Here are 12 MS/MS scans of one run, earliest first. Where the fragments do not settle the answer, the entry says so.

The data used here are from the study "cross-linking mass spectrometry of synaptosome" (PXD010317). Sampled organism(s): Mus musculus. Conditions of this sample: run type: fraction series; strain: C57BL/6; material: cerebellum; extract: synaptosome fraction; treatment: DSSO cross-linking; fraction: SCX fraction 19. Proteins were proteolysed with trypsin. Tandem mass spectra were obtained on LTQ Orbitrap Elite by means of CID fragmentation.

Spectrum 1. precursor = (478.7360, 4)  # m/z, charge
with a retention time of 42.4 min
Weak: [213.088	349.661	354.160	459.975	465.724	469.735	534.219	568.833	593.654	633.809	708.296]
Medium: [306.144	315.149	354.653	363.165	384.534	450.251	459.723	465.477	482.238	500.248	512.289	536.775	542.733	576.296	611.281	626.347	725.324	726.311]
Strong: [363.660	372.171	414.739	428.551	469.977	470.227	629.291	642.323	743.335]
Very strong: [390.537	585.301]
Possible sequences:
  ERDVENPDEPREGITR 90%
Taxon: Mus musculus
Peaks accounted for:
213.088  internal-PD
306.144  b5-H2O 2+
315.149  b5 2+
363.165  b6-H2O 2+
363.660  b6-NH3 2+
372.171  b6 2+
390.537  y10 3+
414.739  y7 2+
428.551  y11 3+
482.238  b4-H2O
500.248  b4
534.219  b9-NH3 2+
536.775  y9 2+
542.733  b9 2+
576.296  y10-H2O 2+
585.301  y10 2+
611.281  b5-H2O
629.291  b5
633.809  y11-NH3 2+
642.323  y11 2+
725.324  b6-H2O
726.311  b6-NH3
743.335  b6

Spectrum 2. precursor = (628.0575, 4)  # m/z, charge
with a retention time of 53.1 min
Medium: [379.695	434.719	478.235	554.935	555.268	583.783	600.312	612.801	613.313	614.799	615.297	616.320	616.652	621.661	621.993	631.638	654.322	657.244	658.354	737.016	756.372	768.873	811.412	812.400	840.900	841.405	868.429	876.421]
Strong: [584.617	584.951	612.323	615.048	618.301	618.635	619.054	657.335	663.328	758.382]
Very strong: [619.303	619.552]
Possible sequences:
  SHTSEDARLNITPNSGATGNNAGPK 90%
Taxon: Mus musculus
Peaks accounted for:
379.695  y8 2+
434.719  y10-H2O 2+
478.235  y11-H2O 2+
583.783  y13-H2O 2+
584.617  b17 3+
584.951  b17 3+ isotope
600.312  y6
612.801  b11 2+
618.301  b18 3+
618.635  b18 3+ isotope
654.322  b12-H2O 2+
657.244  b6
657.335  y7
663.328  b12 2+
737.016  b22 3+
758.382  y8
768.873  b14 2+
811.412  y9-H2O
812.400  b15 2+
840.900  b16 2+
841.405  b16 2+ isotope
868.429  y10-H2O
876.421  b17 2+

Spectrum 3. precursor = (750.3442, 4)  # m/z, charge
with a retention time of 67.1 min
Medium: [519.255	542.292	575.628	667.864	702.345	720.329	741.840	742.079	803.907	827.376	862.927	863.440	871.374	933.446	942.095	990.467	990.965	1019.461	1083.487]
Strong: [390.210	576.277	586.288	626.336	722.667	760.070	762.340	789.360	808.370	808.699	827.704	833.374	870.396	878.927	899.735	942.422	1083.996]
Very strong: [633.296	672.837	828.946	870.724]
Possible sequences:
  C[Carbamidomethyl]REPARVTLPAPEEEEDGEAEGGESQR 90%
Taxon: Mus musculus
Peaks accounted for:
390.210  y3
519.255  y4
542.292  b9 2+
576.277  y5
626.336  b11 2+
633.296  y6
722.667  b19 3+
762.340  y7
789.360  b21 3+
803.907  b14 2+
808.370  b22 3+
808.699  b22 3+ isotope
827.376  b23 3+
827.704  b23 3+ isotope
833.374  y8
870.396  b24 3+
870.724  b24 3+ isotope
942.095  b26 3+
942.422  b26 3+ isotope
990.467  b17 2+
990.965  b17 2+ isotope
1083.487  b19 2+
1083.996  b19 2+ isotope

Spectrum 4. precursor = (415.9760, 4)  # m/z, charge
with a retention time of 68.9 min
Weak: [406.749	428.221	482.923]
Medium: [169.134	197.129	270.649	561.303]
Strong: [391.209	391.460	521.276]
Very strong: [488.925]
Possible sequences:
  VPPRLQDVTDDHIR 90%
Taxon: Mus musculus
Peaks accounted for:
169.134  a2
197.129  b2
270.649  y4 2+
391.209  y13 4+
391.460  y13 4+ isotope
428.221  y7 2+
488.925  y12 3+
521.276  y13 3+
561.303  b10 2+

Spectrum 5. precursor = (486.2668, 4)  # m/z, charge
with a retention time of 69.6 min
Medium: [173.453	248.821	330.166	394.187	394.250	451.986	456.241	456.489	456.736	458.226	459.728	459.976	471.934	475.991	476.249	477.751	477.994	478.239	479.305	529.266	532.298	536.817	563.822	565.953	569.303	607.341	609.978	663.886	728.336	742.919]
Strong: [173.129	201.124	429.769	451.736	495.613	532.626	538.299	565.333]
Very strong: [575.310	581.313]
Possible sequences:
  SLEQASLSPLGDRRPSTK 90%
Taxon: Mus musculus
Peaks accounted for:
173.129  a2
201.124  b2
248.821  y6 3+
330.166  b3
458.226  b4
471.934  y13 3+
495.613  y14 3+
529.266  b5
538.299  y15 3+
563.822  y10 2+
581.313  y16 3+
607.341  y11 2+
663.886  y12 2+
742.919  y14 2+

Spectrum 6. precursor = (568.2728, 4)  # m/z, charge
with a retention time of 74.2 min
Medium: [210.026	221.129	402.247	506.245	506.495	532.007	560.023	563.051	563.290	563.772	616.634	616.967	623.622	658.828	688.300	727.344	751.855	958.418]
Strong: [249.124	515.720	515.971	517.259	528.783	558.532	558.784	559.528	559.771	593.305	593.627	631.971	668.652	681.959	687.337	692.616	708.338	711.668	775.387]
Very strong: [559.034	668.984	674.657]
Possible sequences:
  FTQDTQPHYIYSPREMTR 90%
Taxon: Mus musculus
Peaks accounted for:
221.129  a2
249.124  b2
506.245  y16 4+
506.495  y16 4+ isotope
517.259  y12 3+
563.772  precursor-H2O 4+
593.627  y14 3+
631.971  y15 3+
674.657  y16 3+
708.338  y17 3+
775.387  y12 2+

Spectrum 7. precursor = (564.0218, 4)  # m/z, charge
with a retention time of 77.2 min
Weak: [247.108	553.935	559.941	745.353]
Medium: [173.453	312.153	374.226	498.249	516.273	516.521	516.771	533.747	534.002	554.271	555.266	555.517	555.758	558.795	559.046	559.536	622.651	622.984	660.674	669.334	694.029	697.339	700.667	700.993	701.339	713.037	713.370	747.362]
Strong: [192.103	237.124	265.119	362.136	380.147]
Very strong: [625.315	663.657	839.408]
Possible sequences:
  YTDPVPSPRPGSC[Carbamidomethyl]INNWHR 90%
Taxon: Mus musculus
Peaks accounted for:
237.124  a2
247.108  b2-H2O
265.119  b2
362.136  b3-H2O
380.147  b3
559.941  y14 3+
625.315  y16 3+
663.657  y17 3+
697.339  y18 3+
747.362  y12 2+
839.408  y14 2+

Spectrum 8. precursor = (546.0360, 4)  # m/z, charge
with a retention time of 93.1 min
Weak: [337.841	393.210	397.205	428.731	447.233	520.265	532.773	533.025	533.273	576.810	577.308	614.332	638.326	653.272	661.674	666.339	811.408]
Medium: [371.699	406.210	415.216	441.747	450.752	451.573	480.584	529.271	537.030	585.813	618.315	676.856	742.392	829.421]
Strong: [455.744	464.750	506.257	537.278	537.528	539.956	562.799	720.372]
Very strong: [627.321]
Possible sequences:
  LHTVYQSVELPETHQMLR 90%
Taxon: Mus musculus
Peaks accounted for:
337.841  y8 3+
371.699  b6 2+
393.210  y6 2+
406.210  b7-H2O 2+
415.216  b7 2+
451.573  y11 3+
455.744  b8-H2O 2+
464.750  b8 2+
480.584  y12 3+
506.257  y8 2+
520.265  b9-H2O 2+
529.271  b9 2+
562.799  y9 2+
576.810  b10-H2O 2+
577.308  b10-H2O 2+ isotope
585.813  b10 2+
614.332  b5
618.315  y10-H2O 2+
627.321  y10 2+
676.856  y11 2+
720.372  y12 2+
742.392  b6
811.408  b7-H2O
829.421  b7

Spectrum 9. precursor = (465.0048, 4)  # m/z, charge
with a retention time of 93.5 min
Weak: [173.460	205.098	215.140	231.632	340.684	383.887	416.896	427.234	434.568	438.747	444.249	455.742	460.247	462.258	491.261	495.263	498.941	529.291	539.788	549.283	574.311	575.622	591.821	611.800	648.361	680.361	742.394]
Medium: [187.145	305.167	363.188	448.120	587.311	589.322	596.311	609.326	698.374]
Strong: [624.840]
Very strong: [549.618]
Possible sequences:
  TSSADRHLIPVAFVSEK 90%
Taxon: Mus musculus
Peaks accounted for:
231.632  y4 2+
305.167  y5 2+
340.684  y6 2+
363.188  y3
416.896  b12 3+
438.747  y8 2+
444.249  y4-H2O
462.258  y4
491.261  b9 2+
498.941  b14 3+
539.788  b10 2+
589.322  b11 2+
609.326  y5
624.840  b12 2+
680.361  y6
698.374  b13 2+

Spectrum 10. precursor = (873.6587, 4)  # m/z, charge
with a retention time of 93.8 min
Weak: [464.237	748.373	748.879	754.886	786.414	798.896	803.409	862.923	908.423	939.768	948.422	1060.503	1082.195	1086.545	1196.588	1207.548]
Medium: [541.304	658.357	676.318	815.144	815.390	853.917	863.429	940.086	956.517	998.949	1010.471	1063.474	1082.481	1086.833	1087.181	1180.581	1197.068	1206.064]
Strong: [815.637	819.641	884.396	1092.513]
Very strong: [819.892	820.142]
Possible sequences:
  TDPSLDLHSLSSIETQPAQEEHREDPDSETK 60%
Peaks accounted for:
464.237  y4
676.318  y6
748.373  b14 2+
748.879  b14 2+ isotope
798.896  b15 2+
819.641  y29 4+
819.892  y29 4+ isotope
820.142  y29 4+ 2nd isotope
853.917  b16-H2O 2+
862.923  b16 2+
863.429  b16 2+ isotope
884.396  y15 2+
948.422  y16 2+
998.949  y17 2+
1063.474  y18 2+
1092.513  y29 3+

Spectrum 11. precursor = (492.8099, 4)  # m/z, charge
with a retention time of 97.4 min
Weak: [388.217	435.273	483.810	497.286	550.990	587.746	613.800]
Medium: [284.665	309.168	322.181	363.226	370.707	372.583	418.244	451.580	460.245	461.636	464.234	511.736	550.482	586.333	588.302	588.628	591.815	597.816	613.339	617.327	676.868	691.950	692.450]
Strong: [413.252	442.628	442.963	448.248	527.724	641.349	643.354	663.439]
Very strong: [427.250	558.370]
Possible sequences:
  RALSSAGPIPIRPPIVPVK 60%
Peaks accounted for:
284.665  b6-H2O 2+
322.181  b7 2+
370.707  b8 2+
372.583  y10 3+
418.244  b9-H2O 2+
427.250  b9 2+
442.628  y12 3+
442.963  y12 3+ isotope
461.636  y13 3+
497.286  b5-H2O
558.370  y10 2+
586.333  b6
643.354  b7
663.439  y12 2+
691.950  y13 2+
692.450  y13 2+ isotope

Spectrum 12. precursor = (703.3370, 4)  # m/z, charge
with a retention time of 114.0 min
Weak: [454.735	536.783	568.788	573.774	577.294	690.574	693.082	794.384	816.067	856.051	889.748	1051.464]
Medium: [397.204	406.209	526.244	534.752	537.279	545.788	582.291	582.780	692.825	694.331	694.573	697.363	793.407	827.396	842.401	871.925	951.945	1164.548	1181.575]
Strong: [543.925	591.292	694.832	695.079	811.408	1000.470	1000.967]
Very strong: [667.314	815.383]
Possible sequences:
  ERPGLGSNPC[Carbamidomethyl]IPFFYRADENDEVK 90%
Taxon: Mus musculus
Peaks accounted for:
397.204  b8-H2O 2+
406.209  b8 2+
454.735  b9 2+
534.752  b10 2+
543.925  y13 3+
582.291  b11-H2O 2+
582.780  b11-NH3 2+
591.292  b11 2+
667.314  y16 3+
697.363  b7
794.384  b8-NH3
811.408  b8
815.383  y13 2+
842.401  y22 3+
871.925  y14 2+
951.945  y15 2+
1000.470  y16 2+
1000.967  y16 2+ isotope
1051.464  b10-NH3
1164.548  b11-NH3
1181.575  b11